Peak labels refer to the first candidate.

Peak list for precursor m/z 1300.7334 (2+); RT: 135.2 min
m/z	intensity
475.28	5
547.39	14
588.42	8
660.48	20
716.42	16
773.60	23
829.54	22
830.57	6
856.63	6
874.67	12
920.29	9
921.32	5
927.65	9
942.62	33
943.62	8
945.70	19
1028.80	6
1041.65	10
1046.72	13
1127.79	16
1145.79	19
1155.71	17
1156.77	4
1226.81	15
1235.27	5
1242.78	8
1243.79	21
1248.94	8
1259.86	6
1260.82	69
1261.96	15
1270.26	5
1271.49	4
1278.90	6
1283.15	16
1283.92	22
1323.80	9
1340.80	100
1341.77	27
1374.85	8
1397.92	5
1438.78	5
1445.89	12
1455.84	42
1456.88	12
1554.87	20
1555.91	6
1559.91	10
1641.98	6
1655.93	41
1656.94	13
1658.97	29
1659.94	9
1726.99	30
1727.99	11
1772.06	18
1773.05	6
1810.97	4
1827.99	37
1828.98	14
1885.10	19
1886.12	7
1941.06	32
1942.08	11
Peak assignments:
mz,ion
475.28,y(4)
588.42,y(5)
716.42,y(6)
829.54,y(7)
942.62,y(8)
1041.65,y(9)
1155.71,y(10)
1226.81,y(11)
1340.80,y(12)
1455.84,y(13)
1554.87,y(14)
1655.93,y(15)
1726.99,y(16)
1827.99,y(17)
1941.06,y(18)
547.39,b(2)
660.48,b(3)
773.60,b(4)
874.67,b(5)
945.70,b(6)
1046.72,b(7)
1145.79,b(8)
1260.82,b(9)
1374.85,b(10)
1445.89,b(11)
1559.91,b(12)
1658.97,b(13)
1772.06,b(14)
1885.10,b(15)
1323.80,y(12)-NH3
1438.78,y(13)-NH3
1810.97,y(17)-NH3
856.63,b(5)-H2O
927.65,b(6)-H2O
1028.80,b(7)-H2O
1127.79,b(8)-H2O
1242.78,b(9)-H2O
1243.79,b(9)-NH3
1641.98,b(13)-NH3
830.57,y(7) iso1
943.62,y(8) iso1
1156.77,y(10) iso1
1261.96,b(9) iso1
1341.77,y(12) iso1
1456.88,y(13) iso1
1555.91,y(14) iso1
1656.94,y(15) iso1
1659.94,b(13) iso1
1727.99,y(16) iso1
1773.05,b(14) iso1
1828.98,y(17) iso1
1886.12,b(15) iso1
1942.08,y(18) iso1
Best match: NK[TMTpro]ILTATVDNANVLLQIDNAR [firm]
Mods: a TMTpro tag on K2 | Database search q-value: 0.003 | Source protein: Keratin, type I cytoskeletal 14 (KRT14, P02533) | Protein positions: 174-194

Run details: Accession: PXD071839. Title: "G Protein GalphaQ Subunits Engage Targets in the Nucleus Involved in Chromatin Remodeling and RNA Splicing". Material from Homo sapiens was analysed. Digested with trypsin. Spectra from Orbitrap Fusion, fragmentation method CID. Fragment tolerance: 0.5 m/z.